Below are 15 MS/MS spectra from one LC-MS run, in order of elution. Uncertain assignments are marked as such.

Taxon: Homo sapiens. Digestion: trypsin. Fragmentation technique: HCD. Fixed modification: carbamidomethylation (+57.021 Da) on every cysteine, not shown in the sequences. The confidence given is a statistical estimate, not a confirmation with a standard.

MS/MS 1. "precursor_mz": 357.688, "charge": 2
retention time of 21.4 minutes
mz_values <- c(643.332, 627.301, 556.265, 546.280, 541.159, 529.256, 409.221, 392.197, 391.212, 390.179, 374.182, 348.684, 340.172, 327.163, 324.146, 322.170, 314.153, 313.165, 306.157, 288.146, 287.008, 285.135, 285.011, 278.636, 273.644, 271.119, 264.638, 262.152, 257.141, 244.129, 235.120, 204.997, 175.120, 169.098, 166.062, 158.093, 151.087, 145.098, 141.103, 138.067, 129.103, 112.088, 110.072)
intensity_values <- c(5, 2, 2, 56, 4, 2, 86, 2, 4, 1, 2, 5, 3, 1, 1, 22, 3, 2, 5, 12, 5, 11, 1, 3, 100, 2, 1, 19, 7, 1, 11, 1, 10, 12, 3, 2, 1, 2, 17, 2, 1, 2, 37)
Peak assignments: y1 +R (175.120); y2 +S (262.152); y3 +F (409.221); y4 +H (546.280); y4++ (273.644); y5 +P (643.332); y5++ (322.170); b2 +AP (169.098); b3 +H (306.157); y1-NH3 (158.093); y3-H2O (391.212); y3-NH3 (392.197); y4-NH3 (529.256); y4-H2O++ (264.638); y5-H2O++ (313.165); b2-H2O (151.087); b3-H2O (288.146); a2 (141.103); precursor-H2O++ (348.684); int(PH) (235.120); int(HF-CO) (257.141); int(HF) (285.135); immonium H (110.072); immonium R-NH3 (112.088)
Candidates, best first:
- APHFSR (0.98)

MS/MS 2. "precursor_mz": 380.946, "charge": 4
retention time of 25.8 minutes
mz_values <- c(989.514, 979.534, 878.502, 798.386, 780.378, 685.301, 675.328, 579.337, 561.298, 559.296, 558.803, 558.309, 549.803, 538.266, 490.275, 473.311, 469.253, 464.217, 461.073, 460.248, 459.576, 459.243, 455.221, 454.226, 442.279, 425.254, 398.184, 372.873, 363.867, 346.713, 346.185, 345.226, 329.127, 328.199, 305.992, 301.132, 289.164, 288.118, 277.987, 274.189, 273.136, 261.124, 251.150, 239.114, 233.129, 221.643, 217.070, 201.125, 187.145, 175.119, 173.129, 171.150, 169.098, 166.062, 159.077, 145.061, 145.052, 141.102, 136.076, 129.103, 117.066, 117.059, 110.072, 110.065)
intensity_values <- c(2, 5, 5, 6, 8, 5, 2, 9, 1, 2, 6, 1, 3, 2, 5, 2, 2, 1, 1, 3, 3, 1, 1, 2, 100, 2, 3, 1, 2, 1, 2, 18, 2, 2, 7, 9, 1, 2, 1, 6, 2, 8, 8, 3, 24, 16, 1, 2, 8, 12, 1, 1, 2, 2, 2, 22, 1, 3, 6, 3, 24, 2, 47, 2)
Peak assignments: y1 +R (175.119); y2 +V (274.189); y3 +A (345.226); y4 +P (442.279); y4++ (221.643); y5 +H (579.337); y6++ +L (346.713); y9 +TGQ[Deamidated] (979.534); y9++ (490.275); y10++ +H (558.803); y10+++ (372.873); y12+++ +PY (459.576); b2 +GS (145.061); y3-NH3 (328.199); y4-NH3 (425.254); y10-H2O++ (549.803); a2 (117.066); int(PA-CO) (141.102); int(TG) (159.077); int(PA) (169.098); int(PY-CO) (233.129); int(HT) (239.114); int(LH) (251.150); int(PY) (261.124); int(YH-CO) (273.136); int(TGQ[Deamidated]) (288.118); int(YH) (301.132); int(PYH) (398.184); int(PYHTGQ[Deamidated]) (685.301); immonium H (110.072); immonium Y (136.076)
Candidates, best first:
- GSPYHTGQ[Deamidated]LHPAVR (0.99)

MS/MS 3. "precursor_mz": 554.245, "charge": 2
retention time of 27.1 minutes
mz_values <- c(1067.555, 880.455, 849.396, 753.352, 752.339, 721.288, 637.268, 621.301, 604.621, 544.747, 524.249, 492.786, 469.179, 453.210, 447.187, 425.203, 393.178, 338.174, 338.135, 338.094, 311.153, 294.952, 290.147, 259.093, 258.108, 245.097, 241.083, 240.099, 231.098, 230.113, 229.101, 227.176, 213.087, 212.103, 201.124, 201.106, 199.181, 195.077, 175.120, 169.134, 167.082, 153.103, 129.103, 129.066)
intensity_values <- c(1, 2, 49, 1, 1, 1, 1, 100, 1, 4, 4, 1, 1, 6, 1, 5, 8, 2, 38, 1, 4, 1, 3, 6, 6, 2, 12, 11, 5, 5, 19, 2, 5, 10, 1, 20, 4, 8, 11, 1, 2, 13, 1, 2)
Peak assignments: y1 +R (175.120); y2 +D (290.147); y3 +Y (453.210); y4 +A (524.249); y5 +P (621.301); y5++ (311.153); y6 +M (752.339); y7 +P (849.396); y7++ (425.203); b2 +Q[Deamidated]E (259.093); b2-H2O (241.083); b3-H2O (338.135); b4-H2O (469.179); b6-H2O (637.268); a2 (231.098); int(PM-CO) (201.106); int(PM) (229.101); int(PAYD) (447.187)
Candidates, best first:
- Q[Deamidated]EPMPAYDR (0.98)

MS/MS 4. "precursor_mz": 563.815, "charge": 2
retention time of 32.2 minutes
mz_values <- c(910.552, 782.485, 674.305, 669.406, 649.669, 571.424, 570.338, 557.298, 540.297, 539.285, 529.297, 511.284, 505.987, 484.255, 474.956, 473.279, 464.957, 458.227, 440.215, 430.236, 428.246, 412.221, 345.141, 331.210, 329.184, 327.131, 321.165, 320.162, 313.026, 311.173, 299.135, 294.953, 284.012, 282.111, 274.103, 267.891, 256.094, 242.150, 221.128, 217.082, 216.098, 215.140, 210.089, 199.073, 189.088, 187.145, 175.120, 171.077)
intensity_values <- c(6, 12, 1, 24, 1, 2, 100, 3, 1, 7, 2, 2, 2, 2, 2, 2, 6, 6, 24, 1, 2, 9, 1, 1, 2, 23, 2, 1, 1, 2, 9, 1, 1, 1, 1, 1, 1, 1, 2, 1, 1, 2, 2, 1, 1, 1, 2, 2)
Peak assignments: y1 +R (175.120); y3 +GV (331.210); y5 +AA (473.279); y6 +P (570.338); y7 +V (669.406); y8 +L (782.485); y10 +GA (910.552); b2 +Q[Deamidated]S (217.082); b3 +G (274.103); b4 +A (345.141); b5 +L (458.227); b6 +V (557.298); b2-H2O (199.073); b3-H2O (256.094); b4-H2O (327.131); b5-H2O (440.215); b6-H2O (539.285); a2 (189.088); a6 (529.297); int(SGA) (216.098); int(GAL) (242.150); int(SGAL) (329.184)
Candidates, best first:
- Q[Deamidated]SGALVPAAGVR (0.99)

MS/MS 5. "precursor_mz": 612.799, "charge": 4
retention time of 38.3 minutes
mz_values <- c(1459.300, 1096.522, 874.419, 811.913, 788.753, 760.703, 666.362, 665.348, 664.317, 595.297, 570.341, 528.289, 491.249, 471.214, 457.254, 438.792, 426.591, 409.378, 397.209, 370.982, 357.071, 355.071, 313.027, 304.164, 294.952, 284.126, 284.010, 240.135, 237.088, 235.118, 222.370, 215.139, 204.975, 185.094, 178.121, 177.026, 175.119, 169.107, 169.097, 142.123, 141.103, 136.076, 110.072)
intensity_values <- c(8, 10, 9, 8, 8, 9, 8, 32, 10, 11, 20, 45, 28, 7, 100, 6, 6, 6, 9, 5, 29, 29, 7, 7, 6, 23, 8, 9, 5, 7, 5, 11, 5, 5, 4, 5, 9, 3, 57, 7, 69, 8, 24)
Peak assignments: y1 +R (175.119); y4 +PGQ (457.254); y5 +A (528.289); y6 +H (665.348); y7++ +Q (397.209); y9++ +TS (491.249); y10 +N[Deamidated] (1096.522); y21+++ (760.703); b2 +AP (169.097); b3 +A (240.135); a2 (141.103); int(PH) (235.118); int(PAD) (284.126); immonium H (110.072); immonium Y (136.076)
Candidates, best first:
- APADLPHGSYLMVN[Deamidated]TSQHAPGQR (0.90)

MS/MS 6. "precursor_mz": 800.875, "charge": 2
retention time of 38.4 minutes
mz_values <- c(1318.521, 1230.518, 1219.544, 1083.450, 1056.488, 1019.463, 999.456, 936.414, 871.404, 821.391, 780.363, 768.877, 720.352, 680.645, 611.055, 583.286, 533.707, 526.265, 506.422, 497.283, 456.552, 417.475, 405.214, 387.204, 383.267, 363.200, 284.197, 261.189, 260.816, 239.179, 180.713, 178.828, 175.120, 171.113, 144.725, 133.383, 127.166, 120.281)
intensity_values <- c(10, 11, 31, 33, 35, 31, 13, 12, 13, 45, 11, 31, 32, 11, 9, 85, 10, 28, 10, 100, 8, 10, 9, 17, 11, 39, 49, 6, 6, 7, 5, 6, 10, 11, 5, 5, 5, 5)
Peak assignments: y1 +R (175.120); y3 +ST (363.200); y4 +Y (526.265); y5 +G (583.286); y6 +H (720.352); y7 +T (821.391); y8 +D (936.414); y9 +M[Oxidation] (1083.450); y10 +F (1230.518); b2 +LG (171.113); b3 +L (284.197); b7 (780.363); precursor-CH4SO++ (768.877); int(GLSF) (405.214)
Candidates, best first:
- LGLSFM[Oxidation]DTHGYSTR (0.99)

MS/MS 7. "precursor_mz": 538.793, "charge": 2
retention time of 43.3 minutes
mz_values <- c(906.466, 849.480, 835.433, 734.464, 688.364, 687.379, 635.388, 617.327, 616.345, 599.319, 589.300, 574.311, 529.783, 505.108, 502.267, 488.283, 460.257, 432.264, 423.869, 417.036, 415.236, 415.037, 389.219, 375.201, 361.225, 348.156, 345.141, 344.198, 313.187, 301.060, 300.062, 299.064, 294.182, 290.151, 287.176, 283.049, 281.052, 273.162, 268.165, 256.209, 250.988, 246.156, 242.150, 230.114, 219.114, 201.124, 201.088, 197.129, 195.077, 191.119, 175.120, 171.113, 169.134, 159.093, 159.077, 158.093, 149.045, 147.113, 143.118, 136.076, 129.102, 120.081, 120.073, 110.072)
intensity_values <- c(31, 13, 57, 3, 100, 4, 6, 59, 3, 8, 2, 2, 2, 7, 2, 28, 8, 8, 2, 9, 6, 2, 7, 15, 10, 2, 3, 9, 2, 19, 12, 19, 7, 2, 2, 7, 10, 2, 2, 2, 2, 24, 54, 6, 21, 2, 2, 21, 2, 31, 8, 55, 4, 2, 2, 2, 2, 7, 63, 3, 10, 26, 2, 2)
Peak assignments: y1 +R (175.120); y2 +A (246.156); y3 +Q[Deamidated] (375.201); y4 +I (488.283); y5 +E (617.327); y6 +A (688.364); y7 +F (835.433); y8 +A (906.466); b2 +GL (171.113); b3 +A (242.150); b4 +F (389.219); b5 +A (460.257); b6 +E (589.300); y1-NH3 (158.093); y5-H2O (599.319); a2 (143.118); a4 (361.225); a5 (432.264); precursor-H2O++ (529.783); int(AF-CO) (191.119); int(AE) (201.088); int(AF) (219.114); int(AFA) (290.151); int(FAE) (348.156); immonium F (120.081)
Candidates, best first:
- GLAFAEIQ[Deamidated]AR (0.99)

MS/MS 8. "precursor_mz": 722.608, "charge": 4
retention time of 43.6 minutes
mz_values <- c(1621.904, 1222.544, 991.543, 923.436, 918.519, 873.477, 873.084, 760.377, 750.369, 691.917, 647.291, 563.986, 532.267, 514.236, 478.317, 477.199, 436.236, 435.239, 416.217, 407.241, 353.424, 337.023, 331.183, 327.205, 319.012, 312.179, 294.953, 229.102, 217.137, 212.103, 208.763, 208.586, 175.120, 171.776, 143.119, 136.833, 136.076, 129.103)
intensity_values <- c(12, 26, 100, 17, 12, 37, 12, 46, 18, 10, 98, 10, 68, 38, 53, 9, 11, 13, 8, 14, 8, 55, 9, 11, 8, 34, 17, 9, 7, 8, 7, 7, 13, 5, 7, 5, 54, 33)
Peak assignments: y1 +R (175.120); y2 +H (312.179); y4 +GY (532.267); y5 +D (647.291); y6 +I (760.377); y7 +Y (923.436); b4 (478.317); b9 (991.543); b9+++ (331.183); int(PN) (212.103); int(PM) (229.102); int(PMLGD) (514.236); immonium Y (136.076)
Candidates, best first:
- VKLHPMLGDPNADYINANYIDGYHR via the M+1 peak (0.90)

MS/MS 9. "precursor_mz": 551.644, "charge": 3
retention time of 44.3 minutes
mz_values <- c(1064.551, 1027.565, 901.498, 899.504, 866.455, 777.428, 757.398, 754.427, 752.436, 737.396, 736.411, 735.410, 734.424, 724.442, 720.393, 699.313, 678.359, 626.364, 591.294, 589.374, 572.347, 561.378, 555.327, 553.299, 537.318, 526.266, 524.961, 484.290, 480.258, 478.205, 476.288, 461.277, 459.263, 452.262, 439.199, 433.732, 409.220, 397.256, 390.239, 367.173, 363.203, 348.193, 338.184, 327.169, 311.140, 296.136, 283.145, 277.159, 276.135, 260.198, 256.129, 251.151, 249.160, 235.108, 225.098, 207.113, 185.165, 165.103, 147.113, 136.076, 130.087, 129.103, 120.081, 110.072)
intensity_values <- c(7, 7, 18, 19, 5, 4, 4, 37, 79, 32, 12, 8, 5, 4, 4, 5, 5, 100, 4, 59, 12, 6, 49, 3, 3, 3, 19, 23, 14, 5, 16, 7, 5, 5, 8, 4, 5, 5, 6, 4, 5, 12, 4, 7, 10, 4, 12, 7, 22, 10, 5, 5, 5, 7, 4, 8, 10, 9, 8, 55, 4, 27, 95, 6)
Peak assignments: y1 +K (147.113); y2 +L (260.198); y3 +H (397.256); y4 +S (484.290); y5 +A (555.327); y6 +A (626.364); y7 +Q (754.427); y8 +F (901.498); y9 +Y (1064.551); b3 +KAY (363.203); b4 +L (476.288); b5 +I (589.374); b6 +Y (752.436); b7 +F (899.504); b8 +Q (1027.565); y1-H2O (129.103); y1-NH3 (130.087); y5-H2O (537.318); y7-H2O (736.411); y7-NH3 (737.396); b4-NH3 (459.263); b5-NH3 (572.347); b6-H2O (734.424); b6-NH3 (735.410); a5 (561.378); a6 (724.442); int(AY-CO) (207.113); int(SH) (225.098); int(AY) (235.108); int(HL) (251.151); int(FQ) (276.135); int(YF-CO) (283.145); int(ASH) (296.136); int(YF) (311.140); int(SHL) (338.184); int(AYL) (348.193); int(AASH) (367.173); int(YLI) (390.239); int(ASHL) (409.220); int(YFQ) (439.199); int(AYLI) (461.277); immonium H (110.072); immonium F (120.081); immonium Y (136.076)
Candidates, best first:
- KAYLIYFQAASHLK (0.99)

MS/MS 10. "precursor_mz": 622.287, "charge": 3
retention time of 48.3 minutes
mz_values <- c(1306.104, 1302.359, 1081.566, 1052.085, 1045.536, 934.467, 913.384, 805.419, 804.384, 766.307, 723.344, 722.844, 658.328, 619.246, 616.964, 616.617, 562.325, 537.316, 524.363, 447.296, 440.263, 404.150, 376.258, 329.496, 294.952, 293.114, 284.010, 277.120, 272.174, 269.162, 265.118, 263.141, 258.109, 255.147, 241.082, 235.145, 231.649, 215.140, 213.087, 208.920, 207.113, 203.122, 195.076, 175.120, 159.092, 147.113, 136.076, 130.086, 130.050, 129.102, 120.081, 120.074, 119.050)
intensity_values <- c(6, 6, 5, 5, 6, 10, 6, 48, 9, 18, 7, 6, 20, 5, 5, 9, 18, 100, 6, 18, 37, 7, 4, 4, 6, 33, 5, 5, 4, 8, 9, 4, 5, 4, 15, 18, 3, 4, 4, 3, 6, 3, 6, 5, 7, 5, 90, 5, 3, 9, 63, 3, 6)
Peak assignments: y1 +K (147.113); y3 +TK (376.258); y4 +A (447.296); y5 +D (562.325); y7 +GW (805.419); y8 +E (934.467); y11++ +SFF (658.328); y12++ +E (722.844); y13++ +Y (804.384); b2 +QE (258.109); y1-H2O (129.102); y1-NH3 (130.086); b2-NH3 (241.082); b3-NH3 (404.150); b5-H2O (619.246); b6-H2O (766.307); b7-H2O (913.384); precursor-NH3+++ (616.617); int(EY-CO) (265.118); int(FE) (277.120); int(EY) (293.114); immonium F (120.081); immonium Y (136.076); immonium W (159.092); y12++ 13C (723.344)
Candidates, best first:
- QEYESFFEGWDATKK (0.99)

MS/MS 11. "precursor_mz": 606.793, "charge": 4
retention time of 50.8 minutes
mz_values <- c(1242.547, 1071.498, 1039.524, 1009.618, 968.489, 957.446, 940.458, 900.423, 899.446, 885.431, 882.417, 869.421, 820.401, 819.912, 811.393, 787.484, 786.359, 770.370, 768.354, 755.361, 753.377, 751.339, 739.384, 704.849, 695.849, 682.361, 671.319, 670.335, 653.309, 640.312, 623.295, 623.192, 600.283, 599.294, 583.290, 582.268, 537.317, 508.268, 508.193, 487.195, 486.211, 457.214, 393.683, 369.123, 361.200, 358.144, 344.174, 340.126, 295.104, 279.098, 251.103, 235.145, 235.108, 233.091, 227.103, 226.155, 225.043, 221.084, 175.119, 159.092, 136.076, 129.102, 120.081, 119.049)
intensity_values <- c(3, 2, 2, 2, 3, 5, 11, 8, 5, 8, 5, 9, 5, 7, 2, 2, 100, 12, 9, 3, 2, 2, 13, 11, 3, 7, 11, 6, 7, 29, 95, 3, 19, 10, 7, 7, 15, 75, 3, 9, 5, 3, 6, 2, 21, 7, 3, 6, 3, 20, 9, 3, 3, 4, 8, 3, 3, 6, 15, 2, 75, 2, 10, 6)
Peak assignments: y1 +R (175.119); y2 +W (361.200); y3 +F (508.268); y4 +D (623.295); y5 +Y (786.359); y5++ (393.683); y6 +V (885.431); b3 +SN[Deamidated]H (340.126); b4 +F (487.195); b5 +I (600.283); b6 +A (671.319); b8 +TQ (900.423); b9 +G (957.446); b13++ (704.849); b14++ +M (770.370); y2-NH3 (344.174); y5-H2O (768.354); b5-H2O (582.268); b6-H2O (653.309); b8-H2O (882.417); b11-NH3++ (583.290); b13-H2O++ (695.849); b15-NH3++ (811.393); int(PK) (226.155); int(PE) (227.103); int(YD-CO) (251.103); int(YD) (279.098); int(PEM) (358.144); int(PEMV) (457.214); int(PKPEMV) (682.361); immonium F (120.081); immonium Y (136.076); immonium W (159.092)
Candidates, best first:
- SN[Deamidated]HFIATQGPKPEMVYDFWR (0.98)

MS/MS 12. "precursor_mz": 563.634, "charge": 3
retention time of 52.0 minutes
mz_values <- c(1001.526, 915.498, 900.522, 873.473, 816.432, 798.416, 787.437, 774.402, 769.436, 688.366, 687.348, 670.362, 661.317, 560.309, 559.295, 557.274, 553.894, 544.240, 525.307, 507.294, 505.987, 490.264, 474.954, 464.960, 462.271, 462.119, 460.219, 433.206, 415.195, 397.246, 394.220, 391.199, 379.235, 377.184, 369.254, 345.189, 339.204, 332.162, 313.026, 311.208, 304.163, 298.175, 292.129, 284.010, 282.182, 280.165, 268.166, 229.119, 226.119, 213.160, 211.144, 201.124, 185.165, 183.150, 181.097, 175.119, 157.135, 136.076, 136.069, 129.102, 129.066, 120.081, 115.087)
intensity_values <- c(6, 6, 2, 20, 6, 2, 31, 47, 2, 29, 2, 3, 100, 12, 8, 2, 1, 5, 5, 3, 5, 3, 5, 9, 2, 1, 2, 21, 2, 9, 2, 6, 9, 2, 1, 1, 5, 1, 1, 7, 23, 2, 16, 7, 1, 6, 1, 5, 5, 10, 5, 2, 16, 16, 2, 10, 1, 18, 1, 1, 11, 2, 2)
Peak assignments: y1 +R (175.119); y2 +E (304.163); y3 +E (433.206); y5 +VE (661.317); y6 +I (774.402); y7 +V (873.473); y8 +Q (1001.526); b2 +GA (129.066); b3 +P (226.119); b4 +I (339.204); b6 +SV (525.307); b7 +Y (688.366); b8 +Q (816.432); b9 +V (915.498); y3-H2O (415.195); y4-H2O (544.240); b6-H2O (507.294); b7-H2O (670.362); b8-H2O (798.416); a4 (311.208); int(PI-CO) (183.150); int(VI-CO) (185.165); int(IS) (201.124); int(PI) (211.144); int(VI) (213.160); int(VE) (229.119); int(PIS-H2O) (280.165); int(API) (282.182); int(YQ) (292.129); int(PIS) (298.175); int(VYQ) (391.199); int(PISV) (397.246); int(VYQV) (490.264); int(PISVY) (560.309); immonium Y (136.076)
Candidates, best first:
- GAPISVYQVIVEEER (0.99)

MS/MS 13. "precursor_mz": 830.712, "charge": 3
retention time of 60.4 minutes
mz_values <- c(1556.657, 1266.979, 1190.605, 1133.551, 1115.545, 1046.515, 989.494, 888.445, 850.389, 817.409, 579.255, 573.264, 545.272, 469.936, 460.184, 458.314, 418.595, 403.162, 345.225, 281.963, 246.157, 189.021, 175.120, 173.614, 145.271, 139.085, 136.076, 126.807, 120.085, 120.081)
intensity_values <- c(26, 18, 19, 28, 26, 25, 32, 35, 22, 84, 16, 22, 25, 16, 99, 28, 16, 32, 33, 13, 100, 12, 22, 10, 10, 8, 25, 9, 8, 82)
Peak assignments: y1 +R (175.120); y2 +A (246.157); y3 +V (345.225); y4 +L (458.314); y7 +DED (817.409); y8 +A (888.445); y9 +T (989.494); y10 +G (1046.515); y11 +S (1133.551); y11-H2O (1115.545); b3-H2O (403.162); b4-H2O (460.184); b5-H2O (573.264); immonium F (120.081); immonium Y (136.076)
Candidates, best first:
- Q[Deamidated]QYGLMEVEFMSGTADEDLVAR (0.80)
- QQ[Deamidated]YGLMEVEFMSGTADEDLVAR (0.05)
Localization is not certain.

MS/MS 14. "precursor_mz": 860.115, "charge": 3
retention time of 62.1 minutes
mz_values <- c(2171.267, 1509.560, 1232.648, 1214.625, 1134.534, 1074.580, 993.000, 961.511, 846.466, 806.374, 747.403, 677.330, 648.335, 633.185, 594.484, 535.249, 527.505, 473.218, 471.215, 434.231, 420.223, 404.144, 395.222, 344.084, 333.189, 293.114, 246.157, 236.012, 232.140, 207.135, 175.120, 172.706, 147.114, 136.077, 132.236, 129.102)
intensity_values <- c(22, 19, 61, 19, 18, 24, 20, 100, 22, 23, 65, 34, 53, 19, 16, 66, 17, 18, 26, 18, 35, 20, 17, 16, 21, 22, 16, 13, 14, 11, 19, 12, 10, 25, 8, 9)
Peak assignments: y1 +R (175.120); y2 +A (246.157); y3 +S (333.189); y4 +S (420.223); y5 +D (535.249); y6 +L (648.335); y7 +V (747.403); y8 +V (846.466); y10 +LD (1074.580); y12 +GT (1232.648); b15 (1134.534)
Candidates, best first:
- GHAGDGGGGGGLAGLLVGTLDVVLDSSAR (0.90)

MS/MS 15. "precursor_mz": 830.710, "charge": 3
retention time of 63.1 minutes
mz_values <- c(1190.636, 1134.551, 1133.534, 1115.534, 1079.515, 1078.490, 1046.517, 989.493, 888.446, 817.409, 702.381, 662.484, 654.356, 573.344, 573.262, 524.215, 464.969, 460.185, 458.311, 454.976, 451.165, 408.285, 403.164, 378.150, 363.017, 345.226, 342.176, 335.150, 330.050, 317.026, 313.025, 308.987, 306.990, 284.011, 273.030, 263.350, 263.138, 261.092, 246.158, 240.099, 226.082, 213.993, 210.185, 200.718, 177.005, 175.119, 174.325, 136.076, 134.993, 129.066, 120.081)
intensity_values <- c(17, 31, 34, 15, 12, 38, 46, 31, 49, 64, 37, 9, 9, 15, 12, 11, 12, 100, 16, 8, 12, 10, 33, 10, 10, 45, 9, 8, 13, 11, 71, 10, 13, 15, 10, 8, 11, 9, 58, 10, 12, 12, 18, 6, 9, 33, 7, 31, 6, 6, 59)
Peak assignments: y1 +R (175.119); y2 +A (246.158); y3 +V (345.226); y4 +L (458.311); y5 +D (573.344); y6 +E (702.381); y7 +D (817.409); y8 +A (888.446); y9 +T (989.493); y10 +G (1046.517); y11-H2O (1115.534); b2-H2O (240.099); b3-H2O (403.164); b4-H2O (460.185); int(ME) (261.092); immonium F (120.081); immonium Y (136.076)
Candidates, best first:
- Q[Deamidated]QYGLMEVEFMSGTADEDLVAR (0.80)
- QQ[Deamidated]YGLMEVEFMSGTADEDLVAR (0.15)
Localization is not certain.